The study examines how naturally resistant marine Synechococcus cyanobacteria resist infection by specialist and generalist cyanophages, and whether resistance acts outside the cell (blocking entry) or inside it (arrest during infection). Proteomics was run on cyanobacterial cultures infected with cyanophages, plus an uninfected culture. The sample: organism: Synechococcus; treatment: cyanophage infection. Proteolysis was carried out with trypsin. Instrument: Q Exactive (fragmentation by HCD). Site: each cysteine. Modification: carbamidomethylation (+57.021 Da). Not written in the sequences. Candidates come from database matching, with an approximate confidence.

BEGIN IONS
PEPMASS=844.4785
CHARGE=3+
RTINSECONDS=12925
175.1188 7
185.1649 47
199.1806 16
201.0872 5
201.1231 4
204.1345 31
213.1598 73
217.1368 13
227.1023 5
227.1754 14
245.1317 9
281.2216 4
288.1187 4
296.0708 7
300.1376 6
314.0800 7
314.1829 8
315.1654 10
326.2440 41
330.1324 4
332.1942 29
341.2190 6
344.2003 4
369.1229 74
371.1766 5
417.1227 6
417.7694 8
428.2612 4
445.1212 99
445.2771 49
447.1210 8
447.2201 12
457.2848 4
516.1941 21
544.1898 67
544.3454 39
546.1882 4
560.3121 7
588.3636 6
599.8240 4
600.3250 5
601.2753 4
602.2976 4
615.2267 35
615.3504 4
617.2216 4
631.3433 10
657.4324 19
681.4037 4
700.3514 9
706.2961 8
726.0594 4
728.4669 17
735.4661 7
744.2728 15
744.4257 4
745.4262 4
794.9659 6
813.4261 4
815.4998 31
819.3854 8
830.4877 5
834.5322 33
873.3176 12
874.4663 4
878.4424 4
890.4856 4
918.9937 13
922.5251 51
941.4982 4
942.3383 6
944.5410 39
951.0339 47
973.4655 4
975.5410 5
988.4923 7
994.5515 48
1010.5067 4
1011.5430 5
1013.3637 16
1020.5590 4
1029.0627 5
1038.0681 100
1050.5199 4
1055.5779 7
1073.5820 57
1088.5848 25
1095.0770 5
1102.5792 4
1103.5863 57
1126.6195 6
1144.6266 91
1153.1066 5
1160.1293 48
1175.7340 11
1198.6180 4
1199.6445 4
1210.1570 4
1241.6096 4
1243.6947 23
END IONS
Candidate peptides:
- IVLMSSGPSANIADIIDVPLPRPR, 0.90
Precursor error: +7.7 ppm
Bond coverage: 13 of 23
Order not fixed by the main ion series: I1-V2, P8-S9, N11-I12, A13-D14, I15-D17, P19-P23
Interpreted peaks: y20++ 1038.0681 | b2 213.1598 | y21++ 1103.5863 | y17++ 922.5251 | y22++ 1160.1293 | y19++ 994.5515 | a2 185.1649 | y18++ 951.0339 | b3 326.2440 | y7 834.5322 | y10 1175.7340 | b6 631.3433 | y7++ 417.7694 | y1 175.1188 | y6 735.4661 | y14++ 794.9659 | y10++ 588.3636 | y20-H2O++ 1029.0627 | y15++ 830.4877 | y21-NH3++ 1095.0770 | y12++ 681.4037 | VLM internal 344.2003 | b4 457.2848